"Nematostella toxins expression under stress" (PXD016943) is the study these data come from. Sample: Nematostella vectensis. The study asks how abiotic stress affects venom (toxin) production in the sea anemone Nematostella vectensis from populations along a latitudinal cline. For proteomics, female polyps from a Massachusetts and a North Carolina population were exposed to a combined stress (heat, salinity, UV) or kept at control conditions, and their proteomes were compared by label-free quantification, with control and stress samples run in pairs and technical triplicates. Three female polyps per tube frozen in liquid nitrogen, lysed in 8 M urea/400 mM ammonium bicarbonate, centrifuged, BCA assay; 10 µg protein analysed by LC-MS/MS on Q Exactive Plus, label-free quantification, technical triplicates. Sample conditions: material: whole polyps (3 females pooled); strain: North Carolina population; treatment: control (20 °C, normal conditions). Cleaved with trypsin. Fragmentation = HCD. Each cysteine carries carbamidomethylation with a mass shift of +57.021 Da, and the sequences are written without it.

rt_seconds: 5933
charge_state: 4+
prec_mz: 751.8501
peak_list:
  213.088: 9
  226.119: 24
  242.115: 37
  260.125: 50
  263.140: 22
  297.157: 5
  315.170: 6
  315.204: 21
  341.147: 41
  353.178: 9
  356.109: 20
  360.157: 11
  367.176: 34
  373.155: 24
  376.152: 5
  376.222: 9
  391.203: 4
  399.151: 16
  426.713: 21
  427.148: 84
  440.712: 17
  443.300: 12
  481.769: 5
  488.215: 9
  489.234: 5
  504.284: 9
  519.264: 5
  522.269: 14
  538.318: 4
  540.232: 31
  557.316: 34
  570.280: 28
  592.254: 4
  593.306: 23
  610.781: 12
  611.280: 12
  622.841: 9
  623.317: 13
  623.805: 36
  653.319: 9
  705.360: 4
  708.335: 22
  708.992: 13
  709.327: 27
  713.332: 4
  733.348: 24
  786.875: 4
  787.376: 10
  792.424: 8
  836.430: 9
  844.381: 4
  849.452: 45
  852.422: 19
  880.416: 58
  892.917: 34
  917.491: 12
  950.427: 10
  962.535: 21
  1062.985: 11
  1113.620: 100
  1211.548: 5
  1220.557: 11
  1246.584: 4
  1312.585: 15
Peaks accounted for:
y4	522.27
y5 +A	593.31
y5++	297.16
y6 +D	708.34
y7 +K	836.43
y10 +DEM	1211.55
y11 +T	1312.59
y12++ +I	713.33
y13++ +F	786.88
y14++ +D	844.38
y15++ +P	892.92
y16++ +D	950.43
y18++ +PQ	1062.99
y18+++	708.99
b4	570.28
b5 +Y	733.35
b5++	367.18
b6 +F	880.42
b6++	440.71
b7++ +P	489.23
b9 +QD	1220.56
b9++	610.78
a6	852.42
internal KDA	315.17
internal PQD	341.15
internal PDF	360.16
internal FPQD	488.22
b9++ 13C	611.28
y18+++ 13C	709.33
Peptide: FREHYFPQDPDFITDEMKDAPSYR
Posterior probability: 0.99
Next best: none
Modifications: none
Chemical formula: C136H190N34O42S
Monoisotopic mass: 3003.3498 Da
Matched intensity: 40%
Observed mass: 3003.371 Da
Residues the ladder does not order: F1-H4, D15-M17, P21-R24